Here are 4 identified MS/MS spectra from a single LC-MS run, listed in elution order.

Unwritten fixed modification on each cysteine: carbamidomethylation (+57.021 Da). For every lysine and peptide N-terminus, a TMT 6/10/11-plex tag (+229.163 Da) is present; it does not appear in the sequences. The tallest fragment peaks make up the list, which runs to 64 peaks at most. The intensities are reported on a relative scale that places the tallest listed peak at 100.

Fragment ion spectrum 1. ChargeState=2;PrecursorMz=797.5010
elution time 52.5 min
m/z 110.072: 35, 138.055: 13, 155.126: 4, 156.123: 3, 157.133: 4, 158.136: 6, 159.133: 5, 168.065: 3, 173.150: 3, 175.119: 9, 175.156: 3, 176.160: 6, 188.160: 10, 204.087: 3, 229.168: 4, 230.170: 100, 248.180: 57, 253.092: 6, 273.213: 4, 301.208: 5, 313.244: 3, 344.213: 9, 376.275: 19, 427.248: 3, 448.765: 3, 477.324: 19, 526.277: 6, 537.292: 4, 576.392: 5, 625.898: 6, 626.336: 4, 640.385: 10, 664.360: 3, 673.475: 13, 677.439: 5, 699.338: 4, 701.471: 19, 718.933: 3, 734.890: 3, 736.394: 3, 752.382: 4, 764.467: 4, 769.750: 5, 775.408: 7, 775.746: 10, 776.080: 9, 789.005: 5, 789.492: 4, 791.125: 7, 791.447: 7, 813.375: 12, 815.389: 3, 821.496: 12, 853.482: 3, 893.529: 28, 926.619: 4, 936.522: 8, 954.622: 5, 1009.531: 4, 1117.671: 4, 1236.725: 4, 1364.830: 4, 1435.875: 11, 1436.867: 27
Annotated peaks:
376.275,y1
477.324,y2
640.385,y3
893.529,y6
625.898,y7++
344.213,b1
701.471,b2
954.622,b5
1117.671,b6
673.475,a2
926.619,a5
230.170,whole tag
Ranked matches:
1) NKPGVYTK (secure)
Molecular formula: C65[13C]12H127N14[15N]3O18; Error: +1.0 ppm; Share of listed intensity explained: 38%

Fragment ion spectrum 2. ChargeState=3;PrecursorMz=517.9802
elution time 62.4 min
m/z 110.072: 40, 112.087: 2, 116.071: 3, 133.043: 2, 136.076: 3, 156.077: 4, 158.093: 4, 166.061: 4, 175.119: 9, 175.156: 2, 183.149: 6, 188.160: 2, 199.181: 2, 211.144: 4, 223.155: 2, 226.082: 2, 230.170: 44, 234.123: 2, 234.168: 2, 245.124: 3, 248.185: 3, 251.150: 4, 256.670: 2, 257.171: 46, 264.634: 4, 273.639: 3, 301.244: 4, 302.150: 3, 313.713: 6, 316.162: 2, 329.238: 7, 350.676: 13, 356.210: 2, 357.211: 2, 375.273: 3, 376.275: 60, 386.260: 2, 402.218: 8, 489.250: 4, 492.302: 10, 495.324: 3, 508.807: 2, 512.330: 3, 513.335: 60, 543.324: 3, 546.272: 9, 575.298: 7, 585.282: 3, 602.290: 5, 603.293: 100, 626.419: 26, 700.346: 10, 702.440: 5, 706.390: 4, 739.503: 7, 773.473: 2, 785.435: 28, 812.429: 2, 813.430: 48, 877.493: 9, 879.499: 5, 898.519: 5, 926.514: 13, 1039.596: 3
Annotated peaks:
376.275,y1
513.335,y2
257.171,y2++
626.419,y3
313.713,y3++
739.503,y4
402.218,b2
489.250,b3
546.272,b4
603.293,b5
700.346,b6
813.430,b7
926.514,b8
1039.596,b9
495.324,y7-NH3++
585.282,b5-H2O
575.298,a5
785.435,a7
898.519,a8
183.149,int. PL-CO
211.144,int. PL
223.155,int. IH-CO
251.150,int. IH
110.072,imm H
230.170,whole tag
Ranked matches:
1) GDSGGPLIIHK (secure)
Molecular formula: C64[13C]8H120N16[15N]2O19; Error: +0.1 ppm; Share of listed intensity explained: 79%; Protein match: Complement factor B (CFB, P81187); Protein positions: 697-707; Species: Bos taurus

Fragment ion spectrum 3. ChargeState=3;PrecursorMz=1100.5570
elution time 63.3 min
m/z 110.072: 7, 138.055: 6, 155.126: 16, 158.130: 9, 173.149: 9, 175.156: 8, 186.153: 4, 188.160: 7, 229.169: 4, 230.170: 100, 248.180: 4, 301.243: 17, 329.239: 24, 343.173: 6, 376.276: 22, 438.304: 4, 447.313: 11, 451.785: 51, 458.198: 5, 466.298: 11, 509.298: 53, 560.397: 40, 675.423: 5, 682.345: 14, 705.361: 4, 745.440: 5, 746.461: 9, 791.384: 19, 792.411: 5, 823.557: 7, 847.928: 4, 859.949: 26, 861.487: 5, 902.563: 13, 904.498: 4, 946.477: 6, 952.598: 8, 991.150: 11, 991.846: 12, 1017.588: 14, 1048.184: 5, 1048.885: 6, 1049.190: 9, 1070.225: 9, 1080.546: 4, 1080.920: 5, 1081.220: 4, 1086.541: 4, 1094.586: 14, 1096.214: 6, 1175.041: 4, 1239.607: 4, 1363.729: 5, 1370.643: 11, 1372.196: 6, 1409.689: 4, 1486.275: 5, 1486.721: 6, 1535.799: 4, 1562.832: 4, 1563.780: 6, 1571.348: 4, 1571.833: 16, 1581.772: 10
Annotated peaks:
376.276,y1
447.313,y2
560.397,y3
675.423,y4
746.461,y5
902.563,y6
451.785,y6++
1017.588,y7
509.298,y7++
682.345,y10++
859.949,y13++
991.150,y21+++
329.239,b1
466.298,b2
823.557,b3
952.598,b4
705.361,b7++
1581.772,b9
791.384,b9++
847.928,b10++
1370.643,b19++
301.243,a1
438.304,a2
343.173,int. DRA
458.198,int. ADDR
110.072,imm H
230.170,whole tag
Ranked matches:
1) VHKECCHGDLLECADDRADLAK (secure)
Molecular formula: C129[13C]12H230N37[15N]3O44S3; Error: +0.8 ppm; Share of listed intensity explained: 68%; Protein match: Albumin (ALB, P02769); Protein positions: 264-285; Species: Bos taurus

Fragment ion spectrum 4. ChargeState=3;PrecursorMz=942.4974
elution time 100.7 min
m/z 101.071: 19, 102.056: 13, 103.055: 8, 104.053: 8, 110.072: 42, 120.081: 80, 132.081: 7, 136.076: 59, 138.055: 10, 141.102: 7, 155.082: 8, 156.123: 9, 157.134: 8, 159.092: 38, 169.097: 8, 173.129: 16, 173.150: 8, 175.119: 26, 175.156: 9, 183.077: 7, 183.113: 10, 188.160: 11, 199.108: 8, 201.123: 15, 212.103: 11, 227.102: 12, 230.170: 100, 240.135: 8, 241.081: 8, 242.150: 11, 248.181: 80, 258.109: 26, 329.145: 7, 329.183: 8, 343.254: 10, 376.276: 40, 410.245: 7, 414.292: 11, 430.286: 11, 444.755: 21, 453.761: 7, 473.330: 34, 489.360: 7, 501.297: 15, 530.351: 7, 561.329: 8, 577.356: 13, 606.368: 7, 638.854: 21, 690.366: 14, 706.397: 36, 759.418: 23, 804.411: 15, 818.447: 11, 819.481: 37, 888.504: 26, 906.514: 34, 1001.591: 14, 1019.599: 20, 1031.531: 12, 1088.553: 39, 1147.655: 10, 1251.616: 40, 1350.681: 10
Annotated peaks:
175.119,y1
759.418,y7
1031.531,y10
1088.553,y11
1251.616,y12
1350.681,y13
343.254,b1
414.292,b2
577.356,b3
706.397,b4
819.481,b5
906.514,b6
1019.599,b7
1147.655,b8
888.504,b6-H2O
1001.591,b7-H2O
240.135,int. PAA
258.109,int. EAG
329.145,int. QEA
329.183,int. SLQ
101.071,imm Q
102.056,imm E
104.053,imm M
136.076,imm Y
230.170,whole tag
Ranked matches:
1) LAYEISLQEAGAVYGGNTPAAMLTR (secure)
Molecular formula: C122[13C]4H202N31[15N]O39S; Error: +2.5 ppm; Share of listed intensity explained: 48%

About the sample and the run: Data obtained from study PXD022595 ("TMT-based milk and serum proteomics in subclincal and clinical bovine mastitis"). The biological material was derived from Bos taurus. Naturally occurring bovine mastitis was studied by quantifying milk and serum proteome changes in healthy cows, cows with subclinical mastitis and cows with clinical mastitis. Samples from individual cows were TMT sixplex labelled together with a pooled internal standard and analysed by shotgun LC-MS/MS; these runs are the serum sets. The sample: material: serum. Peptides were produced with trypsin as the protease. Data acquired on Q Exactive.